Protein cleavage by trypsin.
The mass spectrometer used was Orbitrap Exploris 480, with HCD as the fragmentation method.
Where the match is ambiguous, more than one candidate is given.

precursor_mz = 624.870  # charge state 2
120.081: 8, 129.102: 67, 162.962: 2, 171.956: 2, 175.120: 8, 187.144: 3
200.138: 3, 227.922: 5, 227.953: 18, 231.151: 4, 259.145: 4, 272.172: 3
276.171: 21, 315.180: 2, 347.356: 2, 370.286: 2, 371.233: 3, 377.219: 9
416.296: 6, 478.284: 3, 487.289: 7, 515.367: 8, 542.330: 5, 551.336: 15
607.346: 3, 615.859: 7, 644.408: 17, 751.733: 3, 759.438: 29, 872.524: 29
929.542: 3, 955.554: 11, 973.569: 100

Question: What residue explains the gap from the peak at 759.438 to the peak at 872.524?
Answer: The residue matching the gap of 113.086 is leucine or isoleucine (L/I), residue mass 113.084.

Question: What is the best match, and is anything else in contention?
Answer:
1. FKTLDEVIKR	99%

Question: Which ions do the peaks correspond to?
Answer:
175.120  y1
416.296  y3
515.367  y4
644.408  y5
759.438  y6
872.524  y7
973.569  y8
487.289  y8^2
551.336  y9^2
276.171  b2
377.219  b3
955.554  y8-18
478.284  y8-18^2
542.330  y9-18^2
259.145  b2-17
120.081  imm F

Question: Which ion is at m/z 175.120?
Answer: Peak m/z 175.120 -> y1: the last residue (R), charge 1+.

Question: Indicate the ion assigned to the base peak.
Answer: m/z 973.569 corresponds to y8, i.e. the last 8 residues (TLDEVIKR), charge 1+.